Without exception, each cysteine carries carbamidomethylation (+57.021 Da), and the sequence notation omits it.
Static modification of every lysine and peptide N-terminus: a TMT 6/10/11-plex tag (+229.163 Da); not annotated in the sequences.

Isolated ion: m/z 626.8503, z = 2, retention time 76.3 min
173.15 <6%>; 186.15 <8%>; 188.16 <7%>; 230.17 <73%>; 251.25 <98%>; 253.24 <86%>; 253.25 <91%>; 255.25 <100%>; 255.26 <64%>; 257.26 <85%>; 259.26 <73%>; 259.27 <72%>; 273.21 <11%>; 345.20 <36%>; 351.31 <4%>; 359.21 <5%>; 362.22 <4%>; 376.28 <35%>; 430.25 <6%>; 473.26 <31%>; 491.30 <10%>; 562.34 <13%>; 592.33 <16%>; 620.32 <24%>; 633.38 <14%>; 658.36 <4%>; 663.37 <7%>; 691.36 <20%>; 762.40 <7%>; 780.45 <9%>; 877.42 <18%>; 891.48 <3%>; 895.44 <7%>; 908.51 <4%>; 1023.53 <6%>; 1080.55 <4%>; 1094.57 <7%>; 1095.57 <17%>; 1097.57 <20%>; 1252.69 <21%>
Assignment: DQFAADK 99%
Modified residues: only the fixed ones | Calculated monoisotopic mass: 1251.6865 Da | Mass error: -0.4 ppm | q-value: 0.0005
Identified fragments: intact tag 230.17, b(1) 345.20, y(1) 376.28, b(2) 473.26, y(2) 491.30, y(3) 562.34, a(3) 592.33, b(3) 620.32, y(4) 633.38, a(4) 663.37, b(4) 691.36, b(5) 762.40, y(5) 780.45, b(6) 877.42, y(6)-NH3 891.48, y(6) 908.51, prec 1252.69

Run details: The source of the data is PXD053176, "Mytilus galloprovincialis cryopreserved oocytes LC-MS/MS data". Source organism: Mytilus galloprovincialis. The sample: material: oocytes; multiplexed conditions: seawater control, DMSO 1.5 M, ethylene glycol 1.5 M, each cryoprotectant with flash freezing or monitored slow freezing; fraction: 3. Digestion of the proteins employed trypsin. Measured on LTQ Orbitrap Elite.